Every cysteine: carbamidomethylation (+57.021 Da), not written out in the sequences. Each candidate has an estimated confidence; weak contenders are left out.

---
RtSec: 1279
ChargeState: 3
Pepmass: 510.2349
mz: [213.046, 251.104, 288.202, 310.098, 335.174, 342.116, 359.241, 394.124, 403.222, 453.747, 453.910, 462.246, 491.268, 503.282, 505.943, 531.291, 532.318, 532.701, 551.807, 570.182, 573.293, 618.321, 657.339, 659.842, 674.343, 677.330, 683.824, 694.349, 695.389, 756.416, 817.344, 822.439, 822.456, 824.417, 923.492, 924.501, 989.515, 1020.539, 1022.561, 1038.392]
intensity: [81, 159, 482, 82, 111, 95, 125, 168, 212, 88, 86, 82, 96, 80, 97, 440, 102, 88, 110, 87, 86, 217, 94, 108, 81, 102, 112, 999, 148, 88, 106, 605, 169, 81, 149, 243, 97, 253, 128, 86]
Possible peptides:
#1 YDDDPTKYQDLR (99%)
PTMs: none; Theoretical neutral mass: 1527.6842 Da; Share of listed intensity explained: 58%; Bond coverage: 8 of 11
Interpreted peaks: y5 (694.349) | y6 (822.439) | y2 (288.202) | y4 (531.291) | y8 (1020.539) | int. PTKYQ (618.321) | y3 (403.222) | b3 (394.124) | a2 (251.104) | y7 (923.492) | b7-H2O (817.344) | y5-NH3 (677.330) | y7++ (462.246)

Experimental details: Species in the dataset: Saccharomyces cerevisiae and Escherichia coli str. K-12 substr. W3110. Sample details: extract: newly synthesised protein eluate (amino acid-blocked streptavidin beads). The proteins had been digested by trypsin. Spectrometer: Bruker Daltonics timsTOF series.